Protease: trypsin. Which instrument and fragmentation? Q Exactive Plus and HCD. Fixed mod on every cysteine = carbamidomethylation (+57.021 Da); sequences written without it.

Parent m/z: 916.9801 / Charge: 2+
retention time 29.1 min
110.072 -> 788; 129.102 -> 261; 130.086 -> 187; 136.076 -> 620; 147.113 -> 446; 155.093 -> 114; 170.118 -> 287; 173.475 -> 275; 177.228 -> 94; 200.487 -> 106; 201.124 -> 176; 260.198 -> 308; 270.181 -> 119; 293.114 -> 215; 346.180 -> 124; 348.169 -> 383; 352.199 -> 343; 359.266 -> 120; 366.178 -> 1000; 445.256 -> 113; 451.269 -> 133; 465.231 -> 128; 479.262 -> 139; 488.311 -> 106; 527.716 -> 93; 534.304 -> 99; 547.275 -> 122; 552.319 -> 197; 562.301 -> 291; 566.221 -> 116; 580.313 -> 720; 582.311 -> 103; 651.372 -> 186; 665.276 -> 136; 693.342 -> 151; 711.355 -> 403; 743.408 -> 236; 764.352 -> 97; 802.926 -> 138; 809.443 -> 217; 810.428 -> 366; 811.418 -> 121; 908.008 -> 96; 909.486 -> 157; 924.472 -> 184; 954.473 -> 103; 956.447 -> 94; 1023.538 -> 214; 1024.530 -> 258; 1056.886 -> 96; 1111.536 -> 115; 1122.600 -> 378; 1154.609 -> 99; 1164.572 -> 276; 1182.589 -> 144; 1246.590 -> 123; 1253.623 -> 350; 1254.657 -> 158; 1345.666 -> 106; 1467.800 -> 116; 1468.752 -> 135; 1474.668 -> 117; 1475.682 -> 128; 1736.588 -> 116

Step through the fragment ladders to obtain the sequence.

Precursor m/z 916.9801, charge 2+, neutral mass 1831.946 Da.

For the y series, read from the C-terminus and start from water plus a proton (19.018):
y1 147.113: +128.095 = K
y2 260.198: +113.085 = L/I
y3 359.266: +99.068 = V
y4 488.311: +129.045 = E
y5 651.372: +163.061 = Y
y7 809.443: +158.071 = a gap that may be A + S, or G + T (this step gives no order)
y8 924.472: +115.029 = D
y9 1023.538: +99.066 = V
y10 1122.600: +99.062 = V
What remains between the final y ion and the whole peptide (MH+)? 710.35 = an unassigned stretch

b ions: N-terminus first, starting mass one proton (1.007):
b 366.178: +365.171 = an unassigned stretch
b 580.313: +214.135 = a gap that may be L/I + T (this step gives no order)
b 711.355: +131.042 = M
b 810.428: +99.073 = V
b 909.486: +99.058 = V
b 1024.530: +115.044 = D
b 1182.589: +158.059 = a gap that may be A + S, or G + T (this step gives no order)
b 1345.666: +163.077 = Y

Partial sequence: <365.171><214.135>MVVD<158.059>YEVLK. L stands for leucine or isoleucine, which have the same mass.

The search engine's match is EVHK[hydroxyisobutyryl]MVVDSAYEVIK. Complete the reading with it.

365.171 = EVH (calculated 365.170)
214.135 = K[hydroxyisobutyryl] (calculated 214.132)
158.059 = SA (calculated 158.069)
Peptide mass: 1831.939 Da (calculated).

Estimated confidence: good
Ions assigned: y1 (147.113), y2 (260.198), y3 (359.266), y4 (488.311), y5 (651.372), y7 (809.443), y8 (924.472), y9 (1023.538), y10 (1122.600), y12 (1467.800), y13^2+ (802.926), b3 (366.178), b4 (580.313), b5 (711.355), b6 (810.428), b7 (909.486), b8 (1024.530), b9 (1111.536), b10 (1182.589), b11 (1345.666), y1-H2O (129.102), y1-NH3 (130.086), b3-H2O (348.169), b4-H2O (562.301), b5-H2O (693.342), b9-H2O^2+ (547.275), b10-H2O (1164.572), a2 (201.124), a4 (552.319), YE internal (293.114), K[hydroxyisobutyryl]M internal (346.180), HK[hydroxyisobutyryl] internal (352.199), VHK[hydroxyisobutyryl] internal (451.269), VHK[hydroxyisobutyryl]M internal (582.311), immonium H (110.072), immonium Y (136.076)